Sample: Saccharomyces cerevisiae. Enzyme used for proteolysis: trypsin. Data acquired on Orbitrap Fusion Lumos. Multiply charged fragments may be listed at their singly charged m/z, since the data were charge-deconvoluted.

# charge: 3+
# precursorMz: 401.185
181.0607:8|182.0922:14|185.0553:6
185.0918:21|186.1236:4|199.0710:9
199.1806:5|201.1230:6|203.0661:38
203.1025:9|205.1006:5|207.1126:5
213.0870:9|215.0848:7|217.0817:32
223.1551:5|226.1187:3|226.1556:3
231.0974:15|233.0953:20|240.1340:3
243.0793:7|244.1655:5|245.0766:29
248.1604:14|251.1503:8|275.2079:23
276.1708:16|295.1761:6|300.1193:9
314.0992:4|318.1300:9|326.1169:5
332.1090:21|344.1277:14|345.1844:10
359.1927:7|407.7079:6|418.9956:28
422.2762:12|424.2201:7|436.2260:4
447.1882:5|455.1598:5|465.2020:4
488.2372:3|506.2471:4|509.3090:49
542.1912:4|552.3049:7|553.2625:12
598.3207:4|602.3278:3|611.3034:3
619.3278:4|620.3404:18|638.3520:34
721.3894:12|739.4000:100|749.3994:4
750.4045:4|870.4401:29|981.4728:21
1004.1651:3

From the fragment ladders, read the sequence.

At charge 3+, a precursor m/z of 401.185 gives a neutral mass of 1200.533 Da.

Here is the y series, read from the C-terminus and starting from water plus a proton (19.018):
y2 275.2079: +256.1901 = tentatively K + K
y3 422.2762: +147.0683 = F
y4 509.3090: +87.0328 = S
y5 638.3520: +129.0430 = E
y6 739.4000: +101.0480 = T
y7 870.4401: +131.0401 = M
From the last y ion up to MH+: 331.10 = a stretch that the mass alone does not identify

The b-ion series, read from the N-terminus, with a start of 1.007 (one proton):
b2 203.0661: +202.0588 = tentatively A + M, or C + V, or D + S, order unknown
b3 332.1090: +129.0429 = E

The steps fix [gap 202.0588]EMTESF[gap 256.1901], where a mass stands for residues that they leave open.

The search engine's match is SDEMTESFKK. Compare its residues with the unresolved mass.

202.0588 = SD (calculated 202.059)
256.1901 = KK (calculated 256.190)
The whole peptide comes to 1200.533 Da, against 1200.533 measured.

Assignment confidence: 99%
Ion assignments: 185.0553 = b2-H2O, 199.0710 = int(ES-H2O), 203.0661 = b2, 203.1025 = int(TE-CO), 205.1006 = int(MT-CO), 213.0870 = int(TE-H2O), 215.0848 = int(MT-H2O), 217.0817 = int(ES), 231.0974 = int(TE), 233.0953 = int(MT), 245.0766 = int(DE), 275.2079 = y2, 276.1708 = int(FK), 300.1193 = int(TES-H2O), 314.0992 = b3-H2O, 318.1300 = int(TES), 332.1090 = b3, 422.2762 = y3, 465.2020 = int(TESF), 509.3090 = y4, 620.3404 = y5-H2O, 638.3520 = y5, 721.3894 = y6-H2O, 739.4000 = y6, 870.4401 = y7, 981.4728 = y8-H2O